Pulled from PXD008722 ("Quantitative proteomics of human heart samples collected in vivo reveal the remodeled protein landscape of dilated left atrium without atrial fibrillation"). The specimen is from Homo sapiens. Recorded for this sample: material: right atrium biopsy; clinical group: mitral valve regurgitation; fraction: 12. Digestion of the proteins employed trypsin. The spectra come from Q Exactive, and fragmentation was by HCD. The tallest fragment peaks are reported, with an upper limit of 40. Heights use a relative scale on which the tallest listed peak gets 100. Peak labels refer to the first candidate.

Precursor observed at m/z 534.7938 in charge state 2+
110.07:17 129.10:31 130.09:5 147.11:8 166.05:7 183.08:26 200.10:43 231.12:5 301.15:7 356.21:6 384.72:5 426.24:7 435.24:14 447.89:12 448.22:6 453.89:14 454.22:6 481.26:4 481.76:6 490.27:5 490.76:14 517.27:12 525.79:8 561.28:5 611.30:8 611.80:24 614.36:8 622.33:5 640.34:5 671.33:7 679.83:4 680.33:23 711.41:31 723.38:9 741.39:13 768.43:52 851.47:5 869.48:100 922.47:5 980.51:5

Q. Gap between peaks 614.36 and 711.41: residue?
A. A residue mass of 97.05, that of proline (P), matches the observed gap of 97.05.

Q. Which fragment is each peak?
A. 147.11 [y(1)] | 614.36 [y(5)] | 711.41 [y(6)] | 356.21 [y(6)^2] | 768.43 [y(7)] | 384.72 [y(7)^2] | 869.48 [y(8)] | 435.24 [y(8)^2] | 200.10 [b(2)] | 301.15 [b(3)] | 922.47 [b(9)] | 129.10 [y(1)-H2O] | 130.09 [y(1)-NH3] | 851.47 [y(8)-H2O] | 426.24 [y(8)-H2O^2] | 980.51 [y(9)-NH3] | 490.27 [y(9)-H2O^2] | 490.76 [y(9)-NH3^2] | 183.08 [b(2)-NH3] | 525.79 [parent-H2O^2]

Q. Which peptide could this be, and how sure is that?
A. AQTGPPRVDK
Match probability: 0.99

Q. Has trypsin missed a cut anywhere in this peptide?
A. After R7; 1 in total.